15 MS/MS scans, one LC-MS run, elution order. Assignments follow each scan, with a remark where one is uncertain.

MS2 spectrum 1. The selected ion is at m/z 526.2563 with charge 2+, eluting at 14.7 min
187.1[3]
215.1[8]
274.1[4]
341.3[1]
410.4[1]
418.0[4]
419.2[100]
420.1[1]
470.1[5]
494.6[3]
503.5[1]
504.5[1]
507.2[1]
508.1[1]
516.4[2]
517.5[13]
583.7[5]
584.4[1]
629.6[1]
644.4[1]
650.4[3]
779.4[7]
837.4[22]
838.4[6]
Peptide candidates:
- ITPSSEFDR [fairly high]
Modified residues: none | Mass error: -0.1 ppm | Backbone bonds with an ion: 2 of 8 | Protein: Large ribosomal subunit protein uL4m (Tb11.02.3810, Q385G8)
Assigned peaks: 187.1 (a2) | 215.1 (b2) | 419.2 (y7(2+)) | 470.1 (y8(2+)) | 517.5 (precursor-H2O(2+)) | 837.4 (y7) | 838.4 (y7+i)

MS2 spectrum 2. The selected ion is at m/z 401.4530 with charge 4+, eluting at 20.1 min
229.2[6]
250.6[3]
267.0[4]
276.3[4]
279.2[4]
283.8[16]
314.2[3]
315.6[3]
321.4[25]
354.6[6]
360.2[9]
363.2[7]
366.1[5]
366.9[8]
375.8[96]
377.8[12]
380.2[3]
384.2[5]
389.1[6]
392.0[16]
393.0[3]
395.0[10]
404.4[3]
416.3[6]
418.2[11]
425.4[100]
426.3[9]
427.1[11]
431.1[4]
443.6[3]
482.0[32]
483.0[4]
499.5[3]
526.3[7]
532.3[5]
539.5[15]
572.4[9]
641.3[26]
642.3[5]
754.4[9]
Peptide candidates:
- FQSYDLVVEHTHK [high]
Modified residues: none | Mass error: -0.6 ppm | Backbone bonds with an ion: 6 of 12 | Protein: Uncharacterized protein (Tb11.02.5670, Q384N9)
Assigned peaks: 276.3 (b2) | 283.8 (y7(3+)) | 360.2 (y9(3+)) | 363.2 (b3) | 366.9 (y6-H2O(2+)) | 375.8 (y6(2+)) | 377.8 (b6(2+)) | 418.2 (b7-H2O(2+)) | 425.4 (y7(2+)) | 427.1 (b7(2+)) | 482.0 (y8(2+)) | 526.3 (b4) | 539.5 (y9(2+)) | 641.3 (b5) | 642.3 (b5+i) | 754.4 (b6)

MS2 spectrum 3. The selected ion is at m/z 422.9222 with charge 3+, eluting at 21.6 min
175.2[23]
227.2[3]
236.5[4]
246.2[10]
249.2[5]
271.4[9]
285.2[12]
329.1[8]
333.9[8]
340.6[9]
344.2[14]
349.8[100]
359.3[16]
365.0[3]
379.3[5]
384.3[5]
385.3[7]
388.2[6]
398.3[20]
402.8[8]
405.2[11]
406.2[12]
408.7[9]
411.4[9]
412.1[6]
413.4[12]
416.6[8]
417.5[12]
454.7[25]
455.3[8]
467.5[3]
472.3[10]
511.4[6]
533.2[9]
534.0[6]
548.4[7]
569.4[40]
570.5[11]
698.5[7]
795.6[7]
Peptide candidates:
- LREVAPELIAR [high]
Modified residues: none | Mass error: -0.6 ppm | Backbone bonds with an ion: 6 of 10 | Protein: Mitochondrial RNA binding protein (Tb11.01.8620, Q381A0)
Assigned peaks: 175.2 (y1) | 246.2 (y2) | 285.2 (b5(2+)) | 333.9 (b6(2+)) | 349.8 (y6(2+)) | 359.3 (y3) | 398.3 (b7(2+)) | 454.7 (b8(2+)) | 472.3 (y4) | 511.4 (b9(2+)) | 569.4 (b5) | 570.5 (b5+i) | 698.5 (y6)

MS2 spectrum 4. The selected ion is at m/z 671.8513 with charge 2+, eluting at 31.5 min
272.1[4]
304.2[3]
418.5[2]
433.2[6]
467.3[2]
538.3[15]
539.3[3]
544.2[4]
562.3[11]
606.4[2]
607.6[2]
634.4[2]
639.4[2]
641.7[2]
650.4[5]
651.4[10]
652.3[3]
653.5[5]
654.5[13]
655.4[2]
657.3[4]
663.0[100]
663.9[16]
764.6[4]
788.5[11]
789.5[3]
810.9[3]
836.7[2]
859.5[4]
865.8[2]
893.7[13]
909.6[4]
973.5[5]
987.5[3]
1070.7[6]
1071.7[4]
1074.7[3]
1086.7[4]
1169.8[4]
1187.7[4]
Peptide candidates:
- QQLNALLEEER [high]
Modified residues: none | Mass error: -0.6 ppm | Backbone bonds with an ion: 7 of 10 | Protein: 30S ribosomal protein S8, putative (Tb10.389.0130, Q388R7)
Assigned peaks: 304.2 (y2) | 433.2 (y3) | 467.3 (b4-NH3) | 538.3 (b5-NH3) | 539.3 (b5-NH3+i) | 562.3 (y4) | 650.4 (b6-H2O) | 651.4 (b6-NH3) | 652.3 (b6-NH3+i) | 657.3 (y5-H2O) | 663.0 (precursor-H2O(2+)) | 764.6 (b7-NH3) | 788.5 (y6) | 789.5 (y6+i) | 859.5 (y7) | 973.5 (y8) | 1086.7 (y9)

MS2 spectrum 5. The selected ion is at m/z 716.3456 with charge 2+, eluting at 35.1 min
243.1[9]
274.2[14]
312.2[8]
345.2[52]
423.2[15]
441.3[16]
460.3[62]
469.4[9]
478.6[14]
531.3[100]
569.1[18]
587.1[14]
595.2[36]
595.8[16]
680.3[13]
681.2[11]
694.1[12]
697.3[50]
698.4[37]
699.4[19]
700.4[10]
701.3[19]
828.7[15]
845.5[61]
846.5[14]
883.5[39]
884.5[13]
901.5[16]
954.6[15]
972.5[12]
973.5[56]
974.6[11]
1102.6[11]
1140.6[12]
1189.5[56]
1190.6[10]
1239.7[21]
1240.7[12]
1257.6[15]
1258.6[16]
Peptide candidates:
- EISEQQWADAVR [high]
Modified residues: none | Mass error: -1.6 ppm | Backbone bonds with an ion: 9 of 11 | Protein: Methyltransferase (Tb11.02.2710, Q385R2)
Assigned peaks: 243.1 (b2) | 274.2 (y2) | 312.2 (b3-H2O) | 345.2 (y3) | 423.2 (y7(2+)) | 441.3 (b4-H2O) | 460.3 (y4) | 531.3 (y5) | 569.1 (b5-H2O) | 595.2 (y10(2+)) | 697.3 (b6-H2O) | 845.5 (y7) | 846.5 (y7+i) | 883.5 (b7-H2O) | 884.5 (b7-H2O+i) | 901.5 (b7) | 972.5 (b8) | 973.5 (y8) | 974.6 (y8+i) | 1102.6 (y9) | 1189.5 (y10) | 1190.6 (y10+i) | 1239.7 (b11-H2O) | 1240.7 (b11-H2O+i) | 1257.6 (b11)

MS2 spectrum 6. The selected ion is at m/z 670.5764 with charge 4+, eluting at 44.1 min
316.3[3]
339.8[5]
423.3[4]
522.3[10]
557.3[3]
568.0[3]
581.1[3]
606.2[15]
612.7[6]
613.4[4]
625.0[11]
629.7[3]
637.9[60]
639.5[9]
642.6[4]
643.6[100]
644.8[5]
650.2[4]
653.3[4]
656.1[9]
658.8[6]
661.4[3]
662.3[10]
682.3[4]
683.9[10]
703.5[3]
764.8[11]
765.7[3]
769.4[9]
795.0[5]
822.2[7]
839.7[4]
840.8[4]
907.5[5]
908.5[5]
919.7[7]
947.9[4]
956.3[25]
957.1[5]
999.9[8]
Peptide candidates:
- HVADVC[+57.0215]SPGNDGFIGDFDIPKPPPK [fairly high]
Modified residues: carbamidomethylation on C6 | Mass error: -1.3 ppm | Backbone bonds with an ion: 9 of 24 | Protein: tRNA/rRNA methyltransferase SpoU type domain-containing protein (Tb09.211.3800, Q38DC9)
Assigned peaks: 423.3 (b4) | 522.3 (b5) | 606.2 (y11(2+)) | 637.9 (y18(3+)) | 662.3 (y12(2+)) | 682.3 (b6) | 764.8 (y14(2+)) | 769.4 (b7) | 822.2 (y15(2+)) | 907.5 (y17(2+)) | 956.3 (y18(2+)) | 999.9 (y19(2+) or b19-H2O(2+))

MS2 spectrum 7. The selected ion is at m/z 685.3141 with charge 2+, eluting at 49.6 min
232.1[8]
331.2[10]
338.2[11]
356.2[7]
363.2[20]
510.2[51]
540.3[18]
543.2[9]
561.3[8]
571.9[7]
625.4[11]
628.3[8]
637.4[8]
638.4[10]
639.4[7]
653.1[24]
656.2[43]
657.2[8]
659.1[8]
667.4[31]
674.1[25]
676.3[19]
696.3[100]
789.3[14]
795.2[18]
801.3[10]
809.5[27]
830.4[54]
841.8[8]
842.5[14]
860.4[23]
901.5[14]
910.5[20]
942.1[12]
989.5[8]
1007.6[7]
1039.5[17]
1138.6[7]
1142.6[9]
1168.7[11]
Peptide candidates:
- NSEETIWFMGR [high]
Modified residues: none | Mass error: +0.3 ppm | Backbone bonds with an ion: 9 of 10 | Protein: Uncharacterized protein (Tb10.70.3790, Q38BN8)
Assigned peaks: 232.1 (y2) | 331.2 (b3) | 363.2 (y3) | 510.2 (y4) | 543.2 (b5-H2O) | 561.3 (b5) | 628.3 (y10(2+)) | 656.2 (b6-H2O) | 676.3 (precursor-H2O(2+)) | 696.3 (y5) | 809.5 (y6) | 860.4 (b7) | 910.5 (y7) | 989.5 (b8-H2O) | 1007.6 (b8) | 1039.5 (y8) | 1138.6 (b9) | 1168.7 (y9)

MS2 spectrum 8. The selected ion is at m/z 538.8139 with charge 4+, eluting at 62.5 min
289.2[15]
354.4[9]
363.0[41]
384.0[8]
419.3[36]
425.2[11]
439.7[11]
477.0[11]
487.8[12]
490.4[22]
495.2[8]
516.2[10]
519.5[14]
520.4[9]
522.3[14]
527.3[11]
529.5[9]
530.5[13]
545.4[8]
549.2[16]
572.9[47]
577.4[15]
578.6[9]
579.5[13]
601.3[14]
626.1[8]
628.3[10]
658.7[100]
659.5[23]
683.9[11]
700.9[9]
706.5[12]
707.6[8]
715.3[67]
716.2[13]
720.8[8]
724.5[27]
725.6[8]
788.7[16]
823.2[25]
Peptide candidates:
- TSHPLKPLTLNLLFSAFPR [fairly high]
Modified residues: none | Mass error: +2.8 ppm | Backbone bonds with an ion: 5 of 18 | Protein: Uncharacterized protein (Tb07.22O10.540, Q57XM5)
Assigned peaks: 363.0 (y6(2+)) | 419.3 (y3) | 490.4 (y4) | 577.4 (y5) | 658.7 (b12(2+)) | 715.3 (b13(2+)) | 724.5 (y6) | 725.6 (y6+i) | 788.7 (b14(2+))

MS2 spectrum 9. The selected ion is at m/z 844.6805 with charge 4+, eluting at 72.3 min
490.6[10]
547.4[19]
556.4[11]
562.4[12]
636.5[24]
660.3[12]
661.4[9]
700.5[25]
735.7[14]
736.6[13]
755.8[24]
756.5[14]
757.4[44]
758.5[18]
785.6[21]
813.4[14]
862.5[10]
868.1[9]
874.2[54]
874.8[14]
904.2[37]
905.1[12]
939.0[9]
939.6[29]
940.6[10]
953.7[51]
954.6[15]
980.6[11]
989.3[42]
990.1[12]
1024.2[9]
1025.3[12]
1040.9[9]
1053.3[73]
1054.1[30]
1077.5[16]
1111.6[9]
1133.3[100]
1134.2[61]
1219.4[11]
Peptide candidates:
- LGHPIAPAPGSIC[+57.0215]GAAVC[+57.0215]ASITHVVFMVSQAEK [fairly high]
Modified residues: carbamidomethylation on C13 and carbamidomethylation on C18 | Mass error: -0.3 ppm | Backbone bonds with an ion: 9 of 32 | Protein: ATP-dependent RNA helicase (Tb10.6k15.3650, Q38AQ5)
Assigned peaks: 556.4 (b12(2+)) | 562.4 (y5) | 636.5 (b13(2+)) | 700.5 (b15(2+)) | 735.7 (b16(2+)) | 755.8 (y21(3+)) | 757.4 (b8) | 758.5 (b8+i) | 785.6 (b17(2+)) | 813.4 (b25(3+)) | 874.2 (y25(3+)) | 904.2 (y16(2+)) | 939.0 (b28(3+)) | 939.6 (y8) | 940.6 (y8+i) | 953.7 (y17(2+) or y28(3+)) | 989.3 (y18(2+)) | 1053.3 (y20(2+)) | 1077.5 (b32(3+)) | 1111.6 (b12) | 1133.3 (y21(2+)) | 1219.4 (b25(2+))

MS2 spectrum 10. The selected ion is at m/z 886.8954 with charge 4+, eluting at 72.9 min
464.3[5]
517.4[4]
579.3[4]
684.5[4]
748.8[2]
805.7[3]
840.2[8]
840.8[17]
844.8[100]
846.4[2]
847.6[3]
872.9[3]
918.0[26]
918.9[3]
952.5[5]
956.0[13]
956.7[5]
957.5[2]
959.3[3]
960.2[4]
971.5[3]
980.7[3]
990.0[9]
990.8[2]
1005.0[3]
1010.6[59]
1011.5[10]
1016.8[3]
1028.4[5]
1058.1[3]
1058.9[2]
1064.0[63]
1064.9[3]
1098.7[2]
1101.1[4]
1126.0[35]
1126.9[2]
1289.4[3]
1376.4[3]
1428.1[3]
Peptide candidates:
- GLWC[+57.0215]YNPDTDKYDC[+57.0215]FIERNEEFLDFAAR [fairly high]
Modified residues: carbamidomethylation on C4 and carbamidomethylation on C14 | Mass error: +0.7 ppm | Backbone bonds with an ion: 7 of 27 | Protein: Uncharacterized protein (Tb06.4F7.230, Q586A6)
Assigned peaks: 464.3 (y4) | 517.4 (b4) | 579.3 (y5) | 684.5 (y11(2+)) | 918.0 (y22(3+)) | 956.0 (y23(3+)) | 1289.4 (b20(2+)) | 1376.4 (y22(2+))

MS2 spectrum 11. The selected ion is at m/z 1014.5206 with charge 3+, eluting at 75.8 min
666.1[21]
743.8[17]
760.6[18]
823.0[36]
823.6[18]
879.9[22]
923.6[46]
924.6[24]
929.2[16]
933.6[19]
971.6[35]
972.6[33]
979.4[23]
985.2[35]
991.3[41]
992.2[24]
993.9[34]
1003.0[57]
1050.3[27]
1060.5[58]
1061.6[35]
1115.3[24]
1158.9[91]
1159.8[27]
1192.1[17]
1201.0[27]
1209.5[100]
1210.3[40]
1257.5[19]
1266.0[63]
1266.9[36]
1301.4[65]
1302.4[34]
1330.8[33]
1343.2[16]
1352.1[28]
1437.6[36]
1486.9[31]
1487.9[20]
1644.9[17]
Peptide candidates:
- APGNTALTSMLQVLSAGVGNVHYQQTVER [high]
Modified residues: none | Mass error: -0.0 ppm | Backbone bonds with an ion: 16 of 28 | Protein: Fungal lipase-type domain-containing protein (Tb09.211.4580, Q38D50)
Assigned peaks: 666.1 (y11(2+)) | 743.8 (y20(3+) or y13(2+)) | 760.6 (y6) | 823.0 (y15(2+)) | 879.9 (y16(2+)) | 923.6 (y7) | 924.6 (y7+i) | 929.2 (y17(2+)) | 991.3 (y28(3+) or b21(2+)) | 1060.5 (y8) | 1061.6 (y8+i) | 1115.3 (y20(2+)) | 1158.9 (y21(2+)) | 1159.8 (y9) | 1209.5 (y22(2+)) | 1266.0 (y23(2+)) | 1301.4 (y24(2+)) | 1330.8 (y11) | 1352.1 (y25(2+)) | 1437.6 (y27(2+)) | 1486.9 (y13) | 1487.9 (y13+i) | 1644.9 (y15)

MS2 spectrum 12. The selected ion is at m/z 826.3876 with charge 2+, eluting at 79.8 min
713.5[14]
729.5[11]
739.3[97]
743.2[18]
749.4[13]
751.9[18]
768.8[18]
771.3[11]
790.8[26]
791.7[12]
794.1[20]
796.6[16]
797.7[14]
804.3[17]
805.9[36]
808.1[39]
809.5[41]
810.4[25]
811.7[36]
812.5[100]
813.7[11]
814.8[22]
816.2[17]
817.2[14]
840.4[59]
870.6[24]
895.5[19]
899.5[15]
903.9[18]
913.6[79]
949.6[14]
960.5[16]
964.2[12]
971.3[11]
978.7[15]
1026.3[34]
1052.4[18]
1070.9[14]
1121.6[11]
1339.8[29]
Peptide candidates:
- VGLLDGAWTPEAEYM [fairly high]
Modified residues: none | Mass error: +0.4 ppm | Backbone bonds with an ion: 4 of 14 | Protein: Uncharacterized protein (Tb05.45E22.590, Q57Z20)
Assigned peaks: 739.3 (y6) | 812.5 (b8) | 840.4 (y7) | 895.5 (b9-H2O) | 913.6 (b9) | 1026.3 (y8) | 1121.6 (b11-H2O) | 1339.8 (b13)

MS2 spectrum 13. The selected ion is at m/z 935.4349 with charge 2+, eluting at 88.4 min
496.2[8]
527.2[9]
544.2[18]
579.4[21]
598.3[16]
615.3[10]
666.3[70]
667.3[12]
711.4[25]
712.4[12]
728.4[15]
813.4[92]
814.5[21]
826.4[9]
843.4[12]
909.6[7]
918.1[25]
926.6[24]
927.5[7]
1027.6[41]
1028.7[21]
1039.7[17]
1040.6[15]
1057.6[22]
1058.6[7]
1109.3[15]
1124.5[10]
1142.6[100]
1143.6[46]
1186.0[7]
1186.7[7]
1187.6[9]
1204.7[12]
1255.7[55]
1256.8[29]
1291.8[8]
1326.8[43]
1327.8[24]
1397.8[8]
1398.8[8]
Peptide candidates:
- GWDNAALDTIFSC[+57.0215]MLR [high]
Modified residues: carbamidomethylation on C13 | Mass error: +0.2 ppm | Backbone bonds with an ion: 9 of 15 | Protein: Cytochrome c oxidase subunit V, putative (Tb09.160.1820, Q38FK9)
Assigned peaks: 527.2 (b5-NH3) | 544.2 (b5) | 579.4 (y4) | 598.3 (b6-NH3) | 615.3 (b6) | 666.3 (y5) | 667.3 (y5+i) | 711.4 (b7-NH3) | 712.4 (b7-NH3+i) | 728.4 (b7) | 813.4 (y6) | 814.5 (y6+i) | 826.4 (b8-NH3) | 843.4 (b8) | 909.6 (y7-NH3) | 926.6 (y7) | 1027.6 (y8) | 1028.7 (y8+i) | 1057.6 (b10) | 1058.6 (b10+i) | 1124.5 (y9-H2O) | 1142.6 (y9) | 1143.6 (y9+i) | 1186.7 (b11-H2O) | 1187.6 (b11-NH3) | 1204.7 (b11) | 1255.7 (y10) | 1256.8 (y10+i) | 1291.8 (b12) | 1326.8 (y11) | 1327.8 (y11+i) | 1397.8 (y12) | 1398.8 (y12+i)

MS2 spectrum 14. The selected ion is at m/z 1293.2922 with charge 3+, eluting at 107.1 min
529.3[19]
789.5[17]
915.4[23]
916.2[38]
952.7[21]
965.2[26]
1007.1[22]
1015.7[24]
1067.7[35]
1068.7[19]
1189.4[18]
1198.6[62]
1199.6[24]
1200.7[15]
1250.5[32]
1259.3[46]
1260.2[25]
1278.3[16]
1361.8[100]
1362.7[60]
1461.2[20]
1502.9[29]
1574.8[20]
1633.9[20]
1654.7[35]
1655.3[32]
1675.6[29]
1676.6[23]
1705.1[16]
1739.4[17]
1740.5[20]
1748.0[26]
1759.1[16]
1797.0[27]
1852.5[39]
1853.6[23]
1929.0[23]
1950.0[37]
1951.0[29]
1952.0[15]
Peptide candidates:
- DAGLDVPLRC[+57.0215]EFEAGQAVTTDGDVYMDYFLQLLR [fairly high]
Modified residues: carbamidomethylation on C10 | Mass error: +5.4 ppm | Backbone bonds with an ion: 15 of 33 | Protein: Uncharacterized protein (Tb07.13M20.300, Q57YB5)
Assigned peaks: 529.3 (y4) | 789.5 (y6) | 915.4 (b17(2+)) | 952.7 (y7) | 965.2 (b18(2+)) | 1015.7 (b19(2+)) | 1067.7 (y8) | 1068.7 (y8+i) | 1198.6 (y9) | 1199.6 (y9+i) | 1250.5 (b24-H2O(2+) or b24-NH3(2+)) | 1259.3 (b24(2+)) | 1361.8 (y10) | 1362.7 (y10+i) | 1502.9 (b13) | 1654.7 (y28(2+)) | 1675.6 (b30(2+)) | 1739.4 (b31(2+)) | 1748.0 (y14) | 1759.1 (b16) | 1852.5 (b33(2+)) | 1929.0 (b18) | 1950.0 (y16) | 1951.0 (y16+i)

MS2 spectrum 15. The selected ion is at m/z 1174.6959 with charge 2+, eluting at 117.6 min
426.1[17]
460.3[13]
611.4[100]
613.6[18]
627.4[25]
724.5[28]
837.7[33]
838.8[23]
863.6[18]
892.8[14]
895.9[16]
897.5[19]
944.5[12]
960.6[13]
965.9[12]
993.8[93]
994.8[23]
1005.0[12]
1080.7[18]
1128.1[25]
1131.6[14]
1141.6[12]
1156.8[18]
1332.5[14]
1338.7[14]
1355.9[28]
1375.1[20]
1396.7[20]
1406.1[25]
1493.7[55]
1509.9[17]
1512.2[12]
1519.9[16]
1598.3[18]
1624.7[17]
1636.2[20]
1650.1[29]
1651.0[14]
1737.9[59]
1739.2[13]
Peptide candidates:
- QVAADTLIDSDLLGVLIPLLLR [low]
Assigned peaks: 611.4 (y5) | 724.5 (y6) | 837.7 (y7) | 993.8 (y9) | 994.8 (y9+i) | 1338.7 (b13-NH3) | 1355.9 (b13) | 1493.7 (b15-H2O) | 1519.9 (y14-NH3) | 1624.7 (b16) | 1650.1 (y15) | 1651.0 (y15+i) | 1737.9 (b17)

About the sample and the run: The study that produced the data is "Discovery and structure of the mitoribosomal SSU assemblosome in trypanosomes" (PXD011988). Derived from Trypanosoma brucei brucei TREU927. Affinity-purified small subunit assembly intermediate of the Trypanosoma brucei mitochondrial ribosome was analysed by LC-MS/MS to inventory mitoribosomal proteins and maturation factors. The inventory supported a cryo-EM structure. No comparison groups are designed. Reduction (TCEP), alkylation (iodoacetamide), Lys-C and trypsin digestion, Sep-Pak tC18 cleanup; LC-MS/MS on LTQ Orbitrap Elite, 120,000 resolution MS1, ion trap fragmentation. The sample: strain: TREU927; material: affinity-purified mitoribosomal small subunit assembly intermediate. enzyme=trypsin. Analysis was carried out on LTQ Orbitrap Elite. MS2 resolution: low (0.5 m/z tolerance).